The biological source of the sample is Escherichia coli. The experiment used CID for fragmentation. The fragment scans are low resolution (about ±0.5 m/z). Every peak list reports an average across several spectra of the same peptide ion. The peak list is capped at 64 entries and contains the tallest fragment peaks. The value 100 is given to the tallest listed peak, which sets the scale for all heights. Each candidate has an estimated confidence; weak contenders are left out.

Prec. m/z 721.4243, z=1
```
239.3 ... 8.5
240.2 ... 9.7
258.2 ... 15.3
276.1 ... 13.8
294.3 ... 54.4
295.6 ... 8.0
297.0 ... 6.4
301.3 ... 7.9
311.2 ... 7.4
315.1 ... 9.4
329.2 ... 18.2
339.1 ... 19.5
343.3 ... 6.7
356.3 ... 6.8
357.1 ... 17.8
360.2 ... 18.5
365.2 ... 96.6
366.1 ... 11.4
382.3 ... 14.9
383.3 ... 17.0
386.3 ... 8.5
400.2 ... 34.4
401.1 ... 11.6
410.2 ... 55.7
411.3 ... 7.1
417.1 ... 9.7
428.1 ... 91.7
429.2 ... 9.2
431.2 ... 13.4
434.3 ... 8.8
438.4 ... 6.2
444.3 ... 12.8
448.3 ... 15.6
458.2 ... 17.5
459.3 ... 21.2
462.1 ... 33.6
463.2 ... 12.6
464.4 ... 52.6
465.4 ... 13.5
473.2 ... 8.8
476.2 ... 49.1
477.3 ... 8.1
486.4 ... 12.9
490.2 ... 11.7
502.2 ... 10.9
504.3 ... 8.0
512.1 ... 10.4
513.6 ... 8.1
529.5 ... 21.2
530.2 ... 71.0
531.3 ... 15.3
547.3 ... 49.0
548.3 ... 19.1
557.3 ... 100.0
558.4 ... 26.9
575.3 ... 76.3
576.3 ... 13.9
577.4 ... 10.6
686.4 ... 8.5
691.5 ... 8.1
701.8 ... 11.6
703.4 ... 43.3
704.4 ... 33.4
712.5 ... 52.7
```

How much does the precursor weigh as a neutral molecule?
720.417 Da. Working: subtract the proton mass 1.00728 from the m/z, then multiply by 1.

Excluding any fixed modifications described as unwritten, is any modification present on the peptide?
Modifications to report: none.

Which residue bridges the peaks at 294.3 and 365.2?
The separation is 70.9, consistent with alanine (A) at residue mass 71.0.

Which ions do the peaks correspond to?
[(294.3, "y2"), (365.2, "y3"), (464.4, "y4"), (258.2, "b3"), (357.1, "b4"), (428.1, "b5"), (575.3, "b6"), (276.1, "y2-H2O"), (339.1, "b4-H2O"), (410.2, "b5-H2O"), (557.3, "b6-H2O"), (329.2, "a4"), (400.2, "a5"), (547.3, "a6"), (703.4, "p-H2O"), (366.1, "y3+i"), (411.3, "b5-H2O+i"), (429.2, "b5+i"), (465.4, "y4+i"), (558.4, "b6-H2O+i"), (576.3, "b6+i")]

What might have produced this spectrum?
SGIVAFK
Probability: 0.99

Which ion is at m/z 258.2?
At m/z 258.2: b3, corresponding to the first 3 residues (SGI), charge 1+.

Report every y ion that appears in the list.
y2, y3 and y4.

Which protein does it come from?
Succinylornithine transaminase (astC, P77581), residues 129 to 135.

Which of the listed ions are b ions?
b3, b4, b5 and b6.